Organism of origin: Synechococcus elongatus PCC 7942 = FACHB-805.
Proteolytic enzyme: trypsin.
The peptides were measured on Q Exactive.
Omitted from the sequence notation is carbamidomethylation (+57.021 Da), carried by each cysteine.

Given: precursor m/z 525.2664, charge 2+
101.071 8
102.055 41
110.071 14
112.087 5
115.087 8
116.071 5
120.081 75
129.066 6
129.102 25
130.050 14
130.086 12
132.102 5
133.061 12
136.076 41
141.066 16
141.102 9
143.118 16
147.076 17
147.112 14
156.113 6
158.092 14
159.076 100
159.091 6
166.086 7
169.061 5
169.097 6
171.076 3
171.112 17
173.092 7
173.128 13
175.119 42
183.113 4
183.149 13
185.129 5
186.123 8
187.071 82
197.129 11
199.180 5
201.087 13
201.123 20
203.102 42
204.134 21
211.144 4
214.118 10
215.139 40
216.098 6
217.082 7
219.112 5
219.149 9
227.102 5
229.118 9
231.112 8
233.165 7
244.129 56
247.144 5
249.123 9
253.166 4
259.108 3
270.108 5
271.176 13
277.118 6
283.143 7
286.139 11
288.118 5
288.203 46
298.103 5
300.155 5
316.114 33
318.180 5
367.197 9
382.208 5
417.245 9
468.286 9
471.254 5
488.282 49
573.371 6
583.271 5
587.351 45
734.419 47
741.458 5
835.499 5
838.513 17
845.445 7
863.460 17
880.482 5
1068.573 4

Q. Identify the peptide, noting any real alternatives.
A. DAEFVAELR
Certainty: confident, 99%

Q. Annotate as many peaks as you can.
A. 175.119 -> y1 +R, 288.203 -> y2 +L, 417.245 -> y3 +E, 488.282 -> y4 +A, 587.351 -> y5 +V, 734.419 -> y6 +F, 863.460 -> y7 +E, 187.071 -> b2 +DA, 316.114 -> b3 +E, 158.092 -> y1-NH3, 271.176 -> y2-NH3, 471.254 -> y4-NH3, 845.445 -> y7-H2O, 169.061 -> b2-H2O, 298.103 -> b3-H2O, 159.076 -> a2, 288.118 -> a3, 143.118 -> int VA-CO, 171.112 -> int VA, 173.092 -> int AE-CO, 201.087 -> int AE, 219.149 -> int FV-CO, 247.144 -> int FV, 249.123 -> int EF-CO, 259.108 -> int EF-H2O, 277.118 -> int EF, 300.155 -> int VAE, 318.180 -> int FVA, 102.055 -> immonium E, 112.087 -> immonium R-NH3, 120.081 -> immonium F

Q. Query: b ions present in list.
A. b2 and b3.